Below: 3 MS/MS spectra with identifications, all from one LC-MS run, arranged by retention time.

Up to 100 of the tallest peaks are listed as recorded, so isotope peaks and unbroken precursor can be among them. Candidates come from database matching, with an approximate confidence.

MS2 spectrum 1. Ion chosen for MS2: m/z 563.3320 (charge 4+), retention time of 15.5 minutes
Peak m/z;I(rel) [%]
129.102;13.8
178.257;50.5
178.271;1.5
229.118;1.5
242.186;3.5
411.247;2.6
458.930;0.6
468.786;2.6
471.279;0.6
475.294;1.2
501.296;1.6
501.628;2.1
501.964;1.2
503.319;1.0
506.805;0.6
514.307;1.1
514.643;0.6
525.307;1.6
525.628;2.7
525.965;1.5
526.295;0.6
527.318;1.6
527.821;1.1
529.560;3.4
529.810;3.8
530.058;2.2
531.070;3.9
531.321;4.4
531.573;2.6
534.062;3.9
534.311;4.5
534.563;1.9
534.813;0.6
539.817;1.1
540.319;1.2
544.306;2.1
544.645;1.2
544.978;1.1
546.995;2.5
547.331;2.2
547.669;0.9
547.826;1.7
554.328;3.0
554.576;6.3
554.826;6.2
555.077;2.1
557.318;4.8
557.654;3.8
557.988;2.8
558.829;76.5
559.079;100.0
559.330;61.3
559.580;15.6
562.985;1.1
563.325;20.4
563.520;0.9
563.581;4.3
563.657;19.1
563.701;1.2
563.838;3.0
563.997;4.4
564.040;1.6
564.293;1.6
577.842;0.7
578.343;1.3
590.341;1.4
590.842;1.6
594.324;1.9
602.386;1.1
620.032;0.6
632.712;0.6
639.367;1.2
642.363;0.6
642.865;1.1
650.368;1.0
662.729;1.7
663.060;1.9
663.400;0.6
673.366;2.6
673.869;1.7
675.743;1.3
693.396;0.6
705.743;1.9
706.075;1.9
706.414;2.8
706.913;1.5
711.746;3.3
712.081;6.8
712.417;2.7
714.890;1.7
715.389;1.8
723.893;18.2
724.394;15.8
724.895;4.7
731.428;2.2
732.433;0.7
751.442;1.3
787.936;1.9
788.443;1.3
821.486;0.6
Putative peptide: EPKKEVKKETPPKEVKKEV 90%
Theoretical neutral mass: 2249.2995 Da; Precursor error: -0.3 ppm; Cleavages seen: 12 of 18; Measured neutral mass: 2249.299 Da
Explained peaks:
* 229.118 = y2-H2O+
* 411.247 = b7-H2O++
* 471.279 = y12+++
* 475.294 = b8-H2O++
* 503.319 = y4+
* 506.805 = y17++++
* 527.318 = y9++
* 527.821 = y9++ M+1
* 531.070 = y18++++
* 531.321 = y18++++ M+1
* 531.573 = y18++++ M+2
* 539.817 = b9-H2O++
* 540.319 = b9-H2O++ M+1
* 546.995 = y14+++
* 547.331 = y14+++ M+1
* 547.669 = y14+++ M+2
* 558.829 = parent-H2O++++
* 559.079 = parent-NH3++++
* 559.330 = parent-NH3++++ M+1
* 559.580 = parent-NH3++++ M+2
* 577.842 = y10++
* 590.341 = b10-H2O++
* 590.842 = b10-H2O++ M+1
* 594.324 = b5-H2O+
* 602.386 = y5+
* 632.712 = y16+++
* 642.363 = y11++
* 693.396 = b6-H2O+
* 706.414 = y12++
* 706.913 = y12++ M+1
* 711.746 = b18+++
* 712.081 = b18+++ M+1
* 712.417 = b18+++ M+2
* 731.428 = y6+
* 732.433 = y6+ M+1
* 751.442 = b13-H2O++
* 821.486 = b7-H2O+

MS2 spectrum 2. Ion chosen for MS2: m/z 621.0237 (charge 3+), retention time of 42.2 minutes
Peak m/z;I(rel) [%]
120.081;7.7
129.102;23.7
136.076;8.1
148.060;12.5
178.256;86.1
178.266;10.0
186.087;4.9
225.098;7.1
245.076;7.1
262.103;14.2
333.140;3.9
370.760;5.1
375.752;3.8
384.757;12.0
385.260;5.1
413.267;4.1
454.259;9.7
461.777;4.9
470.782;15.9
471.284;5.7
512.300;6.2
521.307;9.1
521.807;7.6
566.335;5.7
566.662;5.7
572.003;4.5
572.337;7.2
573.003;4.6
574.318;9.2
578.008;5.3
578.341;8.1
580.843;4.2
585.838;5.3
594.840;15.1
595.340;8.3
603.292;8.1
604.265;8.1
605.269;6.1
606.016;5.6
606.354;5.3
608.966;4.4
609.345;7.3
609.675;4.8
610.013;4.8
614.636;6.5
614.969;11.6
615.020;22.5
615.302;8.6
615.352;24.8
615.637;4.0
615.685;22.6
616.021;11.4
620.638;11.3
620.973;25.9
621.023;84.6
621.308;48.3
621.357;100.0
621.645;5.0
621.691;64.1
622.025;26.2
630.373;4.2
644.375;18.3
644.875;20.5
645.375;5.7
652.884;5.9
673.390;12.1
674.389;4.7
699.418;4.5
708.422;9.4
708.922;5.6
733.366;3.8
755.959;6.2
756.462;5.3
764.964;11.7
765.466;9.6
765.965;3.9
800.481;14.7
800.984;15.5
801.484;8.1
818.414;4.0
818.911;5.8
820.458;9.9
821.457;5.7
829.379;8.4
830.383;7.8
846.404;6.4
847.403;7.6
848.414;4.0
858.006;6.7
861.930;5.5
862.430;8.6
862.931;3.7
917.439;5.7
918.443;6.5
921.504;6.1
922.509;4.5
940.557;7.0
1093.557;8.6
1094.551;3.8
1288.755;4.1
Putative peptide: EKRKIIGDTFVKIANE 95%
Theoretical neutral mass: 1860.0469 Da; Precursor error: +1.3 ppm; Cleavages seen: 11 of 15; Measured neutral mass: 1860.049 Da
Explained peaks:
* 120.081 = F immonium
* 148.060 = y1+
* 186.087 = internal AN
* 245.076 = y2-NH3+
* 262.103 = y2+
* 333.140 = y3+
* 375.752 = b6-H2O++
* 384.757 = b6++
* 385.260 = b6++ M+1
* 413.267 = b7++
* 461.777 = b8-H2O++
* 470.782 = b8++
* 471.284 = b8++ M+1
* 512.300 = b9-H2O++
* 521.307 = b9++
* 521.807 = b9++ M+1
* 574.318 = y5+
* 578.008 = y15+++
* 578.341 = y15+++ M+1
* 585.838 = b10-H2O++
* 594.840 = b10++
* 595.340 = b10++ M+1
* 615.020 = parent-H2O+++
* 615.352 = parent-H2O+++ M+1
* 615.685 = parent-H2O+++ M+2
* 616.021 = parent-H2O+++ M+3
* 621.023 = parent+++
* 621.357 = parent+++ M+1
* 621.691 = parent+++ M+2
* 622.025 = parent+++ M+3
* 644.375 = b11++
* 644.875 = b11++ M+1
* 645.375 = b11++ M+2
* 673.390 = y6+
* 674.389 = y6+ M+1
* 699.418 = b12-H2O++
* 708.422 = b12++
* 708.922 = b12++ M+1
* 755.959 = b13-H2O++
* 756.462 = b13-H2O++ M+1
* 764.964 = b13++
* 765.466 = b13++ M+1
* 765.965 = b13++ M+2
* 800.481 = b14++
* 800.984 = b14++ M+1
* 801.484 = b14++ M+2
* 820.458 = y7+
* 821.457 = y7+ M+1
* 921.504 = y8+
* 922.509 = y8+ M+1
* 940.557 = b8+
* 1093.557 = y10+
* 1094.551 = y10+ M+1
Further peaks fit a co-eluting peptide: HSTIFENLANKADRDQ/3 at m/z 620.31, with b2+ 225.098, y5+ 604.265, b7+ 829.379, y7+ 846.404, y8+ 917.439

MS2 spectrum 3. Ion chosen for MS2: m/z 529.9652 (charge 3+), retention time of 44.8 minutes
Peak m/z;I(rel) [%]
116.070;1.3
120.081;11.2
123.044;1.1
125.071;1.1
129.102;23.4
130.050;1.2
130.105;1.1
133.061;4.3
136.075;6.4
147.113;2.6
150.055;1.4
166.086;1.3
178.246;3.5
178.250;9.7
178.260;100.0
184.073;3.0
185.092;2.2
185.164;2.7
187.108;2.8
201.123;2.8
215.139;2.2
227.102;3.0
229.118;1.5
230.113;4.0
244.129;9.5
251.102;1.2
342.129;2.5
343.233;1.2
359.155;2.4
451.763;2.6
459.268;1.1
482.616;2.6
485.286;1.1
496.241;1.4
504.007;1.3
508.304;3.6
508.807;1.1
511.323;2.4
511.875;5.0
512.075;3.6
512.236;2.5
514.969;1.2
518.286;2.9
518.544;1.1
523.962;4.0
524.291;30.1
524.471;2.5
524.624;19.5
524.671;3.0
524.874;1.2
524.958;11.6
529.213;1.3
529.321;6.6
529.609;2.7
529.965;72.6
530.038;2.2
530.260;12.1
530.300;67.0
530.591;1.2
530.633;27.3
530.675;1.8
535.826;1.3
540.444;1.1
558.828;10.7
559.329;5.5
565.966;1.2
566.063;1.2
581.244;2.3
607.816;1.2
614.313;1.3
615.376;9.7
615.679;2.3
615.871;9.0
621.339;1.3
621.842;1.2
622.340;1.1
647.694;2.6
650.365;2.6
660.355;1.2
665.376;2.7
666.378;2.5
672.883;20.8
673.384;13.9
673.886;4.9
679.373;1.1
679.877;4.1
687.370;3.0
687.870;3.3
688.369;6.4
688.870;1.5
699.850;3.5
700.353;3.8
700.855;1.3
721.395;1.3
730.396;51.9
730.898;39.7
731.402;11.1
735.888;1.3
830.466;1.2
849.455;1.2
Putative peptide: KDDLTLSRSLGLGGR 99%
Theoretical neutral mass: 1586.8740 Da; Precursor error: -0.2 ppm; Cleavages seen: 8 of 14; Measured neutral mass: 1586.874 Da
Explained peaks:
* 227.102 = b2-NH3+
* 244.129 = b2+
* 342.129 = b3-NH3+
* 359.155 = b3+
* 451.763 = y9++
* 459.268 = y5+
* 508.304 = y10++
* 508.807 = y10++ M+1
* 523.962 = parent-H2O+++
* 524.291 = parent-NH3+++
* 524.624 = parent-NH3+++ M+1
* 524.958 = parent-NH3+++ M+2
* 529.965 = parent+++
* 530.300 = parent+++ M+1
* 530.633 = parent+++ M+2
* 558.828 = y11++
* 559.329 = y11++ M+1
* 650.365 = b12++
* 672.883 = y13++
* 673.384 = y13++ M+1
* 673.886 = y13++ M+2
* 721.395 = y14-H2O++
* 730.396 = y14++
* 730.898 = y14++ M+1
* 731.402 = y14++ M+2

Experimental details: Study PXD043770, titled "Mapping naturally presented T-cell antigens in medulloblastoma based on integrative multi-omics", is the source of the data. Source organism: Homo sapiens. Experimental condition: material: brain tumor tissue; clinical group: medulloblastoma; extract: HLA class II immunoprecipitation (Tü39 and L243). Digestion enzyme: none used. The spectra come from Orbitrap Fusion Lumos, and fragmentation was by HCD.